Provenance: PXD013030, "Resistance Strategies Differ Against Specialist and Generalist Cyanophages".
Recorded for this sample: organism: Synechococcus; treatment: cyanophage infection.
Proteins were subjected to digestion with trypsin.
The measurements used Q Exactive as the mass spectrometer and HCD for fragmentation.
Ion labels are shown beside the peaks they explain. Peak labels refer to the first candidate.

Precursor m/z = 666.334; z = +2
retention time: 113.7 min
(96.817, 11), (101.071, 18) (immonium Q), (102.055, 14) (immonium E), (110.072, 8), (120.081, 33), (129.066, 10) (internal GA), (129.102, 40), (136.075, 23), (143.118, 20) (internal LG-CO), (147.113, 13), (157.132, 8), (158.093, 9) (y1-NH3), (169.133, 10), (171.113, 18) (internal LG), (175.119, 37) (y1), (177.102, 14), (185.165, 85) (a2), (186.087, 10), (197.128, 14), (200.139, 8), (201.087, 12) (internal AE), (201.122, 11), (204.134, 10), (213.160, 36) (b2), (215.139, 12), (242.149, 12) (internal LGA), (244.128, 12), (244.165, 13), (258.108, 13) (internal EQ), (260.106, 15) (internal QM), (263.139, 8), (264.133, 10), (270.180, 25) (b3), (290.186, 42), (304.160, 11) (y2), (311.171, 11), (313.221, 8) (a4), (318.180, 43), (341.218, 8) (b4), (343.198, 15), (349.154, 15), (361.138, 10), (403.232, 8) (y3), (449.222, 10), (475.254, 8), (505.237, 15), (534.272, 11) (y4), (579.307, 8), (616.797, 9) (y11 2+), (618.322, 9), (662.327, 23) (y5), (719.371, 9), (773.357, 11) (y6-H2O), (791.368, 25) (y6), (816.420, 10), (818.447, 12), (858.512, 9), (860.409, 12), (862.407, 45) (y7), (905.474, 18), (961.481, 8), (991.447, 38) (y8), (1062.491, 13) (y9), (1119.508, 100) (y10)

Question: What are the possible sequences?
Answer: VLGAEAEQMVER (prob. 99%)